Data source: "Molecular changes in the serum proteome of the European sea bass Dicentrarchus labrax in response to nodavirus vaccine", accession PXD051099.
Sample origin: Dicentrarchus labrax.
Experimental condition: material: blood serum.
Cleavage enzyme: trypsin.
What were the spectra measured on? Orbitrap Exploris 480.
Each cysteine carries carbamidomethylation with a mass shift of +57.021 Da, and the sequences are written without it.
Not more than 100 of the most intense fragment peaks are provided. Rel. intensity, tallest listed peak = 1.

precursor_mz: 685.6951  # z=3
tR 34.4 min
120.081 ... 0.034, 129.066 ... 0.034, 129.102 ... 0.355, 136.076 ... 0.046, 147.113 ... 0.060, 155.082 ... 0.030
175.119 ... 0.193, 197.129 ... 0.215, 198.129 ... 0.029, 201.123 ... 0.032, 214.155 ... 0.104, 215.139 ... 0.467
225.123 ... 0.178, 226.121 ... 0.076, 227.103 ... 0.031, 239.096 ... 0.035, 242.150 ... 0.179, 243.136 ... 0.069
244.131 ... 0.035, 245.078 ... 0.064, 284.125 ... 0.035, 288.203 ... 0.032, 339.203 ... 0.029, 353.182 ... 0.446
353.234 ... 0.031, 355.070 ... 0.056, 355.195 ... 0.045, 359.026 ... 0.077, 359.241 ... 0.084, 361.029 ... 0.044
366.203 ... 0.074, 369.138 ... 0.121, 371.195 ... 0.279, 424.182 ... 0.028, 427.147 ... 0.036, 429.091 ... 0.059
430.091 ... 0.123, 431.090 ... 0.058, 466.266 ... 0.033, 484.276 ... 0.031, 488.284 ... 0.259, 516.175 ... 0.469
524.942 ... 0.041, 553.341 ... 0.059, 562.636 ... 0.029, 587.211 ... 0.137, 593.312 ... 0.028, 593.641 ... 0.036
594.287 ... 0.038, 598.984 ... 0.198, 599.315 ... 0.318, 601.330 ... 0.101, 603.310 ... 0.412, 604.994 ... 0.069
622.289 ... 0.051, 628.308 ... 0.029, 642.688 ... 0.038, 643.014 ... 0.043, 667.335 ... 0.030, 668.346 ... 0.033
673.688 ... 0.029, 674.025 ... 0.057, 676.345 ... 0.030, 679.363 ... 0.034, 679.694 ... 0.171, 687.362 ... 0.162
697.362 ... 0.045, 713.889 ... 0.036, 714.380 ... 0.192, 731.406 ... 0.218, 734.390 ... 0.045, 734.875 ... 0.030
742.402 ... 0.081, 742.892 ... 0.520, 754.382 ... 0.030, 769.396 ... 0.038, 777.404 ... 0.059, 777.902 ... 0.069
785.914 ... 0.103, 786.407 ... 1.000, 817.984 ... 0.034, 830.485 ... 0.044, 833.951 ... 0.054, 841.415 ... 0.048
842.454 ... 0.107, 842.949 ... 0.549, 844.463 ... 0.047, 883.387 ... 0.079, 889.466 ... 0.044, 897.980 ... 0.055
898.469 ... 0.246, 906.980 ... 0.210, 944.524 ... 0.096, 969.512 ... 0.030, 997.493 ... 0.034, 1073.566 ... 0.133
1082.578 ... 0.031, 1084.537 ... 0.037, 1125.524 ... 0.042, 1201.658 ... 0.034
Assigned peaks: y1 (175.119), y2 (288.203), y3 (359.241), y4 (488.284), y5 (603.310), y6 (731.406), y6^2 (366.203), y7 (830.485), y8 (944.524), y9 (1073.566), y10 (1201.658), y10^2 (601.330), y12^2 (714.380), y13^2 (742.892), y14^2 (786.407), y15^2 (842.949), y16^2 (906.980), b2 (243.136), b3 (371.195), b4 (484.276), y14-18^2 (777.404), y14-17^2 (777.902), y15-18^2 (833.951), y16-18^2 (897.980), y16-17^2 (898.469), b2-18 (225.123), b3-18 (353.182), b4-18 (466.266), a2 (215.139), parent-18^3 (679.694), internal GP (155.082), internal LS (201.123), internal LQ-28 (214.155), internal PE (227.103), internal LQ (242.150), internal KN[+0.9840] (244.131), internal N[+0.9840]E (245.078), internal GPE (284.125), internal PEK (355.195)
Best hit: ELQLSGPEKENVKN[+0.9840]EALR
Est. probability: 0.99
Next best: -
Chemical formula: C87H147N25O32
Share of listed intensity explained: 61%
Source protein: Inter-alpha-trypsin inhibitor heavy chain 3b, tandem duplicate 1 (LOC127372346, A0A8P4KPX1)
Taxon: Dicentrarchus labrax